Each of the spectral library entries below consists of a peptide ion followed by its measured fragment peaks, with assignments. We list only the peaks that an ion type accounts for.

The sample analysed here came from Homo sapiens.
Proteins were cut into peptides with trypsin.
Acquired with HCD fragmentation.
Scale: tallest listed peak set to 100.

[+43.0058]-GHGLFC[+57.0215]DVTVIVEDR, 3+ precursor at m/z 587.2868
133.043 3 C(cam) immonium
158.093 4 y1-NH3
173.129 13 internal-VT-CO
175.119 29 y1
183.113 4 internal-VT-H2O
185.165 11 internal-VI-CO
201.123 11 internal-VT
213.159 4 internal-VI
238.093 9 b2
273.120 5 y2-NH3
276.064 9 internal-C[+57.0215]D
278.137 6 b5^2
290.145 21 y2
295.114 19 b3
314.206 2 internal-TVI
316.176 2 y5^2
358.154 2 b6^2
380.205 4 a4
402.164 5 y3-NH3
408.198 34 b4
419.188 20 y3
423.132 4 internal-FC[+57.0215]D
506.716 14 b9-H2O^2
515.723 11 b9^2
518.257 67 y4
527.272 5 a5
555.267 28 b5
631.341 100 y5
715.295 11 b6
730.410 43 y6
830.325 57 b7
831.460 53 y7
929.395 15 b8
1012.429 29 b9-H2O
1030.440 5 b9
Confidence: 99%

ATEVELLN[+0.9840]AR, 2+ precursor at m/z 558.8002
145.097 9 a2
155.082 23 b2-H2O
158.093 6 y1-NH3
173.093 16 b2
175.119 43 y1
246.156 100 y2
284.125 32 b3-H2O
302.134 17 b3
340.151 7 internal-EVE-H2O
358.162 3 internal-EVE
361.183 35 y3
474.268 25 y4
549.792 4 parent-H2O^2
587.353 23 y5
716.396 51 y6
815.464 27 y7
926.495 3 y8-H2O
944.507 16 y8
Confidence: 99%